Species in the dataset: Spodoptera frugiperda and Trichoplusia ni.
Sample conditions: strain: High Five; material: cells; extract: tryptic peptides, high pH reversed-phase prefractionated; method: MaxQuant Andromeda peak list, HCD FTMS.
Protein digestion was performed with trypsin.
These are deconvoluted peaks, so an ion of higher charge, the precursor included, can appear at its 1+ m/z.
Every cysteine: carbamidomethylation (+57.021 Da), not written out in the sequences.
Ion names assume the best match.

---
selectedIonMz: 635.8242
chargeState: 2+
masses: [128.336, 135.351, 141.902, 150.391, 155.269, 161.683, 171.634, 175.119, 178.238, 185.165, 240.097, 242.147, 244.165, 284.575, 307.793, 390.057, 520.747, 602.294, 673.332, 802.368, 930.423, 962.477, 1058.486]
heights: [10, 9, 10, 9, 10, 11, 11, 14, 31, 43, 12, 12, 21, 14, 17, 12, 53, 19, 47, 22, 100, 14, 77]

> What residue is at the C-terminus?
Arginine (R)

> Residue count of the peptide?
Number of residues: 10.

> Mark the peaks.
ion	m/z
y1	175.119
y4	602.294
y5	673.332
y6	802.368
y7	930.423
y8	1058.486
y8-H2O^2	520.747
a2	185.165
IQ internal	242.147

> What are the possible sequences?
VIQQEAYTYR [99%]

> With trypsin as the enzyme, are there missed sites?
Count: 0.

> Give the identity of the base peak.
The signal at m/z 930.423 is annotated y7: the last 7 residues (QEAYTYR), charge 1+.

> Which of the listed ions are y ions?
y1, y4, y5, y6, y7 and y8.

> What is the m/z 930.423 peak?
The peak at m/z 930.423 comes from y7, that is, the last 7 residues (QEAYTYR), charge 1+.